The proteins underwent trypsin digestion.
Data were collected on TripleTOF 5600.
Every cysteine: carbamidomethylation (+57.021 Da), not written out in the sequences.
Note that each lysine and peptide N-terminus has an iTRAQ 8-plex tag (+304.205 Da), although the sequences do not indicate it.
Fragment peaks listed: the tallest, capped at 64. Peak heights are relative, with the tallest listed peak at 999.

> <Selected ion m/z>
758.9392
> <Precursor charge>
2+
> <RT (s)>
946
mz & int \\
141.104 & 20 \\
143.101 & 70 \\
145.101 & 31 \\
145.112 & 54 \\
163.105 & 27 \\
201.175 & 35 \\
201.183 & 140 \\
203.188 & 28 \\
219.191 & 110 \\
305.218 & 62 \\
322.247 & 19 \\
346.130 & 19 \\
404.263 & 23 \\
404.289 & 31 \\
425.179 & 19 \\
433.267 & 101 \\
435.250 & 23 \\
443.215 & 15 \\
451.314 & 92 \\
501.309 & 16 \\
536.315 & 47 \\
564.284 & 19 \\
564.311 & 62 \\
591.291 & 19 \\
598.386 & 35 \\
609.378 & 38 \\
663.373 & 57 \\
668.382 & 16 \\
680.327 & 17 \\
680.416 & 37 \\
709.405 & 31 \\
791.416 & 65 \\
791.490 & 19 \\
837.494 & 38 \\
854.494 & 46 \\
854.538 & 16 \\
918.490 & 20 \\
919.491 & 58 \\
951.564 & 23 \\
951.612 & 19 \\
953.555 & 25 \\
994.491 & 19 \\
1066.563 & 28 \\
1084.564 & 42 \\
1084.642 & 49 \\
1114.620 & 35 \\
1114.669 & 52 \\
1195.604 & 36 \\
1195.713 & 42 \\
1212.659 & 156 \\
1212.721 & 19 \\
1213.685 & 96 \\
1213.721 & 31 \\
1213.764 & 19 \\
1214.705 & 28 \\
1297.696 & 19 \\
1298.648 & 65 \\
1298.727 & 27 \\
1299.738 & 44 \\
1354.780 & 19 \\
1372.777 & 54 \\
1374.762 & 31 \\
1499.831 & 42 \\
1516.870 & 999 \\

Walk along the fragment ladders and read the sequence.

A precursor at m/z 758.9392 with charge 2+ means a neutral mass of 1515.864 Da.

Start at 19.018 (water plus a proton) and follow the y series from the C-terminus:
y1 451.314: +432.296 = K(+304.21)
y2 598.386: +147.072 = F
y4 854.494: +256.108 = perhaps Q + Q
y5 953.555: +99.061 = V
MH+ - last y ion: 563.32 = possibly C(+57.02) + V, or M + Q, after taking off the terminal +304.21

b series, read from the N-terminus, starting from a proton (1.007):
b1 433.267: +432.260 = Q with the terminal +304.21
b2 564.311: +131.044 = M
b3 663.373: +99.062 = V
b4 791.416: +128.043 = Q
b5 919.491: +128.075 = Q
b6 1066.563: +147.072 = F
End of the b ladder to MH+ - H2O: 432.30 = K(+304.21)

The peptide matched here is QMVQQFK; its mass is calculated as 1515.869 Da.

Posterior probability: 90%
What each peak is:
b1	433.267
y1	451.314
a2	536.315
b2	564.311
y2	598.386
b3	663.373
y3-NH3	709.405
b4	791.416
y4	854.494
b5	919.491
y5	953.555
b6	1066.563
parent	1516.870